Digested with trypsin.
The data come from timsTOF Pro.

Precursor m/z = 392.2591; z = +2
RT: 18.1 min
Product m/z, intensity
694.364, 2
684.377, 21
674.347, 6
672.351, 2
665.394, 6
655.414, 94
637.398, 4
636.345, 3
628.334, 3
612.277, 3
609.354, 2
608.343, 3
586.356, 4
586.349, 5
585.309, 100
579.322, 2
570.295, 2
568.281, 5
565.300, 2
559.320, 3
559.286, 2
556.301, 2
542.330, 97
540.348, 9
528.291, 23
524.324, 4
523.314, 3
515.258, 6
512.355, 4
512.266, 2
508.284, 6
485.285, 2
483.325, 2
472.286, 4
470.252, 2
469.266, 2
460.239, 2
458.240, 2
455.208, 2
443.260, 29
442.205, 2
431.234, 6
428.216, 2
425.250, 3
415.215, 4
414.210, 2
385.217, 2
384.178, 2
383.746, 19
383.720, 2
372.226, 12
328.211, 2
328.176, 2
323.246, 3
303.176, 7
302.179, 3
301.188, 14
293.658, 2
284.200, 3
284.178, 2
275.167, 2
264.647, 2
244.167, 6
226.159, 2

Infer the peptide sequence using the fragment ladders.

The precursor sits at m/z 392.2591 with charge 2+, so the neutral mass is 782.504 Da.

Reading from the C-terminal end, the y series starts at water plus a proton (19.018):
y2 244.167: +225.149 = a gap that fits K + P (order open)
y3 301.188: +57.021 = G
y4 372.226: +71.038 = A
y5 443.260: +71.034 = A
y6 542.330: +99.070 = V
y7 655.414: +113.084 = L/I
How far from the last y ion to MH+? 128.10 = K

b series from the N-terminal end, starting value H+ (1.007):
b ion 483.325: +482.318 = an unassigned stretch
b ion 540.348: +57.023 = G
b ion 637.398: +97.050 = P
From the last b ion up to MH+ less water: 128.10 = K

The peptide that matches is KLVAAGPK, with a calculated mass of 782.501 Da. The masses do not tell L from I, so that choice is not read from the ladders.

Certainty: confident
Explained peaks: y2 244.167, y3 301.188, b3-H2O 323.246, y7++ 328.211, y4 372.226, prec-NH3++ 383.746, y5 443.260, b5 483.325, a6 512.355, b6-NH3 523.314, b6 540.348, y6 542.330, b7 637.398, y7 655.414